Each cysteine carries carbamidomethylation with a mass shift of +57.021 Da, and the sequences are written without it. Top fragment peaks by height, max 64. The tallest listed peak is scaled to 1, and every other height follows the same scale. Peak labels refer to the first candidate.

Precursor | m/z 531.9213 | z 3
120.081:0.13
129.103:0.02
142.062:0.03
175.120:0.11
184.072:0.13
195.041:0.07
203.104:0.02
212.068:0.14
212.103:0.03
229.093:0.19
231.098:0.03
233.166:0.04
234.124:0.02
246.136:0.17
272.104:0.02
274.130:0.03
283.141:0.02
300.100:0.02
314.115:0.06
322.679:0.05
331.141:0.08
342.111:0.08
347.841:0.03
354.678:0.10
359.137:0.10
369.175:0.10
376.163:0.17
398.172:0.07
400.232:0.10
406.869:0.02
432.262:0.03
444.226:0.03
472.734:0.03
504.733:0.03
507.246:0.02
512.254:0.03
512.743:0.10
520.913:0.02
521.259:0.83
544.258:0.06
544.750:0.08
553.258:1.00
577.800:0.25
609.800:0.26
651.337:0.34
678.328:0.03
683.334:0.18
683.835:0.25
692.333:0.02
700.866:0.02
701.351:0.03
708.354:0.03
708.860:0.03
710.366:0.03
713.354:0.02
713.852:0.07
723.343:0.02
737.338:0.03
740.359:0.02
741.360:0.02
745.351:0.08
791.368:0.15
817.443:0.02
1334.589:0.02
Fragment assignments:
* 175.120 = y1 +R
* 708.354 = y5
* 354.678 = y5++
* 504.733 = y8++ +NAD
* 553.258 = y9++ +P
* 609.800 = y10++ +L
* 406.869 = y10+++
* 683.334 = y11++ +F
* 740.359 = y12++ +N
* 229.093 = b2 +NN
* 376.163 = b3 +F
* 322.679 = y5-CH4SO++
* 472.734 = y8-CH4SO++
* 521.259 = y9-CH4SO++
* 544.258 = y9-H2O++
* 544.750 = y9-NH3++
* 577.800 = y10-CH4SO++
* 651.337 = y11-CH4SO++
* 212.068 = b2-NH3
* 359.137 = b3-NH3
* 203.104 = internal-ET-CO
* 212.103 = internal-PN
* 231.098 = internal-ET
* 283.141 = internal-PNA
* 398.172 = internal-PNAD
* 120.081 = Imm-F
* 683.835 = y11++ isotope
Sequence: NNFLPNADM[Oxidation]ETRR
Confidence: 99%
Modifications: oxidation on M9 | Mass error: +3.5 ppm | Source protein: Ubiquitin carboxyl-terminal hydrolase 9X (USP9X, Q93008) | Stretches of unproven order: N6-D8, M9-R12

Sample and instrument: The biological material was derived from Homo sapiens. Cleavage enzyme: trypsin. Fragmented by HCD.